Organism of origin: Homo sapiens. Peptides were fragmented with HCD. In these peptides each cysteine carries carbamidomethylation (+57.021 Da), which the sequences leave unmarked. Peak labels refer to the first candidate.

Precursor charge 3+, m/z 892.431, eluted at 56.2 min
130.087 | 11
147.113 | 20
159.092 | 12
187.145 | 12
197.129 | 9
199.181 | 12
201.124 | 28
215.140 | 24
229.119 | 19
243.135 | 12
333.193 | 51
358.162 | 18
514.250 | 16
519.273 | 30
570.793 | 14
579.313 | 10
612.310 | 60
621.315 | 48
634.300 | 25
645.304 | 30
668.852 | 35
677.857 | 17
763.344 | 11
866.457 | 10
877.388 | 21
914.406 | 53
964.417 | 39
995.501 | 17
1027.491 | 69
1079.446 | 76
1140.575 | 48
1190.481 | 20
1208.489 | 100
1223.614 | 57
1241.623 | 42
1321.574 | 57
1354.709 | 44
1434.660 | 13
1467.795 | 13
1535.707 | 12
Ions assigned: 1208.489: y9; 1079.446: y8; 1027.491: b9; 612.310: b11-H2O^2; 1223.614: b11-H2O; 1321.574: y10; 914.406: b8; 333.193: y2; 621.315: b11^2; 1140.575: b10; 1354.709: b12; 1241.623: b11; 964.417: y7; 668.852: b12-H2O^2; 519.273: y3; 645.304: b5; 201.124: a2; 634.300: y4; 215.140: int(IT); 877.388: y6; 147.113: y1; 1190.481: y9-H2O; 229.119: b2; 358.162: b3; 677.857: b12^2; 514.250: b9^2; 570.793: b10^2; 1434.660: y11; 1467.795: b13; 1535.707: y12; 243.135: int(LE); 187.145: int(IT-CO); 159.092: immonium W; 763.344: y5; 130.087: y1-NH3; 197.129: int(IT-H2O)
Shortlist:
1. DLEMRPGDIITLLEDSNEDWWK: 99%
PTMs: none